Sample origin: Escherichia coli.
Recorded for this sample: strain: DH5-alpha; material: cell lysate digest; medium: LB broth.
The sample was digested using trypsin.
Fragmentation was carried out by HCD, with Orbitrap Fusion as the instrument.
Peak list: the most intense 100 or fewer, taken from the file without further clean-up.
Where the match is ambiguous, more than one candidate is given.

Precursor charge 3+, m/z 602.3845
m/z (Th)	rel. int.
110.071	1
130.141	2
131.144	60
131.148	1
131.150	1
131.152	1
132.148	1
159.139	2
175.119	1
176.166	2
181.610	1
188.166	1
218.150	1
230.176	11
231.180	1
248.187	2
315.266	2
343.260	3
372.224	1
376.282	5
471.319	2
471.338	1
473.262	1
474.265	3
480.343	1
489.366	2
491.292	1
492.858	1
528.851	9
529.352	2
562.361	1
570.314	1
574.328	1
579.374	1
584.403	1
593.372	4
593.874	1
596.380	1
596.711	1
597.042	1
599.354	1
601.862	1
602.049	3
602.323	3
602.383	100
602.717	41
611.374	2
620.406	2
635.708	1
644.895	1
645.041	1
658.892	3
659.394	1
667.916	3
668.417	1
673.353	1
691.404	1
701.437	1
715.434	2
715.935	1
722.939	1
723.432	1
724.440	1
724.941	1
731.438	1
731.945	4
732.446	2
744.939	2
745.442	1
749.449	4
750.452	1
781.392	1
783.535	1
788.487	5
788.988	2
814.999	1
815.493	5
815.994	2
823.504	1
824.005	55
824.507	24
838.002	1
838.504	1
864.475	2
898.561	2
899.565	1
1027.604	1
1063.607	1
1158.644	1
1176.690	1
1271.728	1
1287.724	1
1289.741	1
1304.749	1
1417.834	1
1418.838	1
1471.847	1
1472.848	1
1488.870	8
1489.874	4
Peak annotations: y1+ +K[TMT6plex] at 376.282 | y2+ +L at 489.366 | y3+ +M at 620.406 | y4+ +E at 749.449 | y5+ +D at 864.475 | y6++ +K[TMT6plex] at 611.374 | y7++ +L at 667.916 | y8++ +Q at 731.945 | b1+ +[TMT6plex]-L at 343.260 | b2+ +Q at 471.319 | b3+ +L at 584.403 | b4++ +K[TMT6plex] at 471.338 | b5++ +D at 528.851 | b6++ +E at 593.372 | b7++ +M at 658.892 | b8++ +L at 715.434 | y4-H2O+ at 731.438 | y8-H2O++ at 722.939 | y8-NH3++ at 723.432 | a1+ at 315.266 | prec-H2O+++ at 596.380 | prec+++ at 602.383 | reporter ion at 130.141 | reporter ion at 131.144 | reporter ion at 131.148 | reporter ion at 131.150 | reporter ion at 131.152 | b5++ 13C at 529.352 | b6++ 13C at 593.874 | prec-H2O+++ 13C at 596.711 | prec-H2O+++ 13C2 at 597.042 | prec+++ 13C at 602.717 | b7++ 13C at 659.394 | y7++ 13C at 668.417 | b8++ 13C at 715.935 | y8++ 13C at 732.446 | y4+ 13C at 750.452
Possible identities:
1. [TMT6plex]-LQLK[TMT6plex]DEMLK[TMT6plex] (0.99)
Intensity explained: 61%
Bonds covered: 8 of 8
Source protein: Uncharacterized protein YdcH (ydcH, P0ACW6)
Species: Escherichia coli
Neutral mass: 1804.132 Da
Residues the ladder does not order: none